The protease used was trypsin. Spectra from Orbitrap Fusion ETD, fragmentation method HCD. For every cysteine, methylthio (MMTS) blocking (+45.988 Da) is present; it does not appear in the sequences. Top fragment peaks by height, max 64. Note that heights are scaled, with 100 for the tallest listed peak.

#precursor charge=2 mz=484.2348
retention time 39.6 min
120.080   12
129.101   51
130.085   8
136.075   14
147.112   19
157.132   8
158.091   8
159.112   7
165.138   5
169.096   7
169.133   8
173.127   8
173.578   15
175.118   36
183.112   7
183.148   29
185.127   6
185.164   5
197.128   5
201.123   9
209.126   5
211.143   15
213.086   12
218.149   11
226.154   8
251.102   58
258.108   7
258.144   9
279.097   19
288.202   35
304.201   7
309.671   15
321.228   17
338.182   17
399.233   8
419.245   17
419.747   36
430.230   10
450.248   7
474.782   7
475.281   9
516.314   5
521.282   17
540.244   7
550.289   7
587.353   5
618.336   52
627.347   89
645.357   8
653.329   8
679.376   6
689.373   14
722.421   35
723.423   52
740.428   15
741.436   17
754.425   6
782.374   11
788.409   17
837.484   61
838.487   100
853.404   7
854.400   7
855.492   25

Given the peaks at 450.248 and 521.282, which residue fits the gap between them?
The gap amounts to 71.034; the matching residue is alanine (A) at residue mass 71.037.

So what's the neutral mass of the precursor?
Mass (neutral) 966.455 Da, computed as (m/z − 1.00728) × 2.

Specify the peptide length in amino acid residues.
Residues: 8.

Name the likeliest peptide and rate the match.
{"DYAPAFQR": "99%"}

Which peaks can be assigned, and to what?
120.08,Imm-F
136.08,Imm-Y
158.09,y1-17
175.12,y1
251.10,a2
279.10,b2
309.67,y5^2+
450.25,y3
521.28,y4
618.34,y5
689.37,y6

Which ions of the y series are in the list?
y1, y3, y4, y5 and y6.

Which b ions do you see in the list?
b2.

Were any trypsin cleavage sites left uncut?
Missed cleavages: none.

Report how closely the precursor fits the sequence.
Compared with the calculated m/z (484.2352), the error amounts to -0.9 ppm.